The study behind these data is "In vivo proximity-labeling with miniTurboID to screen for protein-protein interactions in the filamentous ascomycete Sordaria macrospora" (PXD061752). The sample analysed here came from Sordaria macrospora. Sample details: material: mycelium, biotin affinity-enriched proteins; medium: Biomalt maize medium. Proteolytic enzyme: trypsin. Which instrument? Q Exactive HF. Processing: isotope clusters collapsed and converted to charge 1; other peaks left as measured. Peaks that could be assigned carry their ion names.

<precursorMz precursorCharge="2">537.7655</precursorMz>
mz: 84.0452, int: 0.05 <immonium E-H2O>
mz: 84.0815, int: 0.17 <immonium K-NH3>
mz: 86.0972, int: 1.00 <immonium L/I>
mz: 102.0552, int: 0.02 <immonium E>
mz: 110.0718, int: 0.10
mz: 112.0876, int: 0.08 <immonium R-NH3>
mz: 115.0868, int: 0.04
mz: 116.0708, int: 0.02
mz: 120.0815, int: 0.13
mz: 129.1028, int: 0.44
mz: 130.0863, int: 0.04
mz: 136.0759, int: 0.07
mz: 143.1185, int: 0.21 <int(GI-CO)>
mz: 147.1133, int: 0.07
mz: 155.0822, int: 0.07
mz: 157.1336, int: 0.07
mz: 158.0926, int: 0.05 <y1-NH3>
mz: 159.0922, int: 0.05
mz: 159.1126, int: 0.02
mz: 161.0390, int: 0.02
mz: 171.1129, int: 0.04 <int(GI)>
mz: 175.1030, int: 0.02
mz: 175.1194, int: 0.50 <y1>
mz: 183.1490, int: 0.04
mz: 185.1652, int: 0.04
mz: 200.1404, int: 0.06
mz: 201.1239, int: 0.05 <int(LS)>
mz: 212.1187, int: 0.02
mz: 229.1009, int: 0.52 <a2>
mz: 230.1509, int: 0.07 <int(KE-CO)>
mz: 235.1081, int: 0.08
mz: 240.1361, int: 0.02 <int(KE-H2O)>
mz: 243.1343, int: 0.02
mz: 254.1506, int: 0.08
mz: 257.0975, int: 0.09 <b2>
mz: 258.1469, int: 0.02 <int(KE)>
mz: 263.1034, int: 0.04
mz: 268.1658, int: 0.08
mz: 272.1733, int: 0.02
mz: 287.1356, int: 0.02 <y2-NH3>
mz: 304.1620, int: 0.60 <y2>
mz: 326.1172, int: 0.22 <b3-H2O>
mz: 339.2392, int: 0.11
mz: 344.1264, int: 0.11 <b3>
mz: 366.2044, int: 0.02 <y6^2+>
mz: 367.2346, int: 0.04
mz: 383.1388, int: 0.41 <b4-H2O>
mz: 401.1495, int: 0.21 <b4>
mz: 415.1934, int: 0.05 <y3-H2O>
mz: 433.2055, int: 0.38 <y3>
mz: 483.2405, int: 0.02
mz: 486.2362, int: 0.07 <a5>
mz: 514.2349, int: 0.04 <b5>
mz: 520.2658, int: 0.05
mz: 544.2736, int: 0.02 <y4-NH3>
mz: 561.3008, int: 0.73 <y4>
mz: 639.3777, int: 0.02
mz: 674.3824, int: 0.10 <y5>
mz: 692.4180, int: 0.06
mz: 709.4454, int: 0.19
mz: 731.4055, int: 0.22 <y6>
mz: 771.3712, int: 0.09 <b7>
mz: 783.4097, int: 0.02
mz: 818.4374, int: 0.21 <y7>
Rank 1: C(+39.99)LSGIKEER
Conf.: 75%
Other possibilities: another sequence or form [25%]
Observed mass: 1073.516 Da